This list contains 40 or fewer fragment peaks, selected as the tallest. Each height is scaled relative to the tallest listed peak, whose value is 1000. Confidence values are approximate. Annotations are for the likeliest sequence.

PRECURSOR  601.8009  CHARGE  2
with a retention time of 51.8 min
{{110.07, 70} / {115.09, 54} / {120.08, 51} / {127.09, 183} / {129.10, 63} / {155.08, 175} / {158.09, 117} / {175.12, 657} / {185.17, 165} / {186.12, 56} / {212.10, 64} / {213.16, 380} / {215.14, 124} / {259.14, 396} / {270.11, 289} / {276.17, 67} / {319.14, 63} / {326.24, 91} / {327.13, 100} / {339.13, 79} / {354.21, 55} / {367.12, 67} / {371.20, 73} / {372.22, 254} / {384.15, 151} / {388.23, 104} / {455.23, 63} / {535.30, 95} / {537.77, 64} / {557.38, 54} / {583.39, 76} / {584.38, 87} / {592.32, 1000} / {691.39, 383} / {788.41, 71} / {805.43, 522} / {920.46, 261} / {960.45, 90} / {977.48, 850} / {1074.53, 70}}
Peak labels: 175.12 [y1] | 388.23 [y3] | 535.30 [y4] | 592.32 [y5] | 691.39 [y6] | 805.43 [y7] | 920.46 [y8] | 977.48 [y9] | 1074.53 [y10] | 537.77 [y10(2+)] | 158.09 [y1-NH3] | 371.20 [y3-NH3] | 788.41 [y7-NH3] | 960.45 [y9-NH3] | 127.09 [int(GP-CO)] | 155.08 [int(GP)] | 212.10 [int(GPG)] | 270.11 [int(PGD)] | 319.14 [int(GFN)] | 327.13 [int(GPGD)] | 384.15 [int(PGDN)] | 120.08 [Imm-F]
Leading candidate: AGPGDNVGFNVR (99%)
Modifications: none
Molecular formula: C51H79N17O17
Calculated monoisotopic mass: 1201.5840 Da
Error: +2.7 ppm
Matched intensity: 71%
Backbone bonds with an ion: 9 of 11
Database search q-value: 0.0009
Neutral mass: 1201.587 Da
Residues the ladder does not order: A1-G2, N10-V11

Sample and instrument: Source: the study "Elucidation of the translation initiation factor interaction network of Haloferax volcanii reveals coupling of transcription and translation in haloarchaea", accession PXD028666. The sample is from Haloferax volcanii. Recorded for this sample: material: cytoplasmic extract, nickel affinity eluate; extract: His6-tag co-affinity isolation, tryptic digest. The digestion used trypsin. Setup: LTQ Orbitrap Velos, HCD.